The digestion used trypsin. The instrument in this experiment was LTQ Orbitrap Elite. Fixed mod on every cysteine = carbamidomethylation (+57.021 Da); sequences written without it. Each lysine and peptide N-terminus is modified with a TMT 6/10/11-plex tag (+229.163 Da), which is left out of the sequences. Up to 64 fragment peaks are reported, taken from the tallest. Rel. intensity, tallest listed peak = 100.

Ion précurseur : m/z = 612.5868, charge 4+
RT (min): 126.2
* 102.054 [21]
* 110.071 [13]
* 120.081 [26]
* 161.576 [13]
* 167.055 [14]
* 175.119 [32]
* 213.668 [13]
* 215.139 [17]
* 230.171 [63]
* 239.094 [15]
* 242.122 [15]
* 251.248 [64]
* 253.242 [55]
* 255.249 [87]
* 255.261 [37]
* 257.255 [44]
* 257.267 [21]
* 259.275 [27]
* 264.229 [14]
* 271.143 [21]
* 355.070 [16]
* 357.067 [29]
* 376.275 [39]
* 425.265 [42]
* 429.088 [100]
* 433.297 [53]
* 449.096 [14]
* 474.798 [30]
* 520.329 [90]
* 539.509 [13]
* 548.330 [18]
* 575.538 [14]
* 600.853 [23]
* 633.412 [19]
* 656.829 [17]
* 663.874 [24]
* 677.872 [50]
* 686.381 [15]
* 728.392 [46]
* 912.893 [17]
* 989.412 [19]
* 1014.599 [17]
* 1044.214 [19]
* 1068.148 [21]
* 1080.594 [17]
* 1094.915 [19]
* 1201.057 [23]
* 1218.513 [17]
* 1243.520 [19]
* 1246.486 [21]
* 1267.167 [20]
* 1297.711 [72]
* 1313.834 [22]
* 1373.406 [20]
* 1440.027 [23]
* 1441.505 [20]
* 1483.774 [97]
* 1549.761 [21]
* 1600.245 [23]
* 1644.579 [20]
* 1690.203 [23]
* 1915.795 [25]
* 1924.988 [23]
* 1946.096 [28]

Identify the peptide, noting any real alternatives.
* FKDVFSN[Deamidated]GETTELSGK, 95%

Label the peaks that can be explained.
376.275 is y1 | 433.297 is y2 | 520.329 is y3 | 633.412 is y4 | 425.265 is b3 2+ | 474.798 is b4 2+ | 548.330 is b5 2+ | 1297.711 is b7 | 677.872 is b8 2+ | 1483.774 is b9 | 102.054 is immonium E | 120.081 is immonium F | 230.171 is tag ion